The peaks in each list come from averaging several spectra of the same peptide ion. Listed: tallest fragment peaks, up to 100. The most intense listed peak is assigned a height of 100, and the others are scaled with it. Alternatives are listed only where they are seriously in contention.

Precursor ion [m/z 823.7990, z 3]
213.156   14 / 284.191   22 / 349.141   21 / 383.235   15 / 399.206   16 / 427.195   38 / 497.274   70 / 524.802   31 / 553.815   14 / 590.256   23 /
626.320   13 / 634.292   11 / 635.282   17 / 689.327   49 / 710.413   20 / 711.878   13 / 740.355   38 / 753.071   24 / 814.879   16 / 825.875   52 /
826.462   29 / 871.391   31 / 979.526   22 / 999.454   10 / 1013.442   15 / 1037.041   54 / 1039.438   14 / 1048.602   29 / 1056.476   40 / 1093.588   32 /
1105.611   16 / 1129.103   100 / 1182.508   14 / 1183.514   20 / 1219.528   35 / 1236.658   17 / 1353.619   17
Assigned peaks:
383.235 y3 +VHK
710.413 y6 +DLV
1048.602 y9 +PQL
524.802 y9^2
1105.611 y10 +G
979.526 y18^2
1037.041 y19^2 +D
1129.103 y21^2 +AL
753.071 y21^3
213.156 b2 +LV
284.191 b3 +A
826.462 b8
1236.658 b12
1093.588 b21^2
Sequences that fit: {"LVALDASRPLAEQGPQLDLVVHK": "99%"}
Modified residues: none
Formula: C110H185N31O33
Theoretical neutral mass: 2468.3751 Da
Bonds covered: 11 of 22
Order not shown by the fragments: L1-V2, A6-R8, P9-E12, P15-L17, D18-V20, H22-K23

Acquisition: The sample originates from Zea mays. The fragmentation method was CID.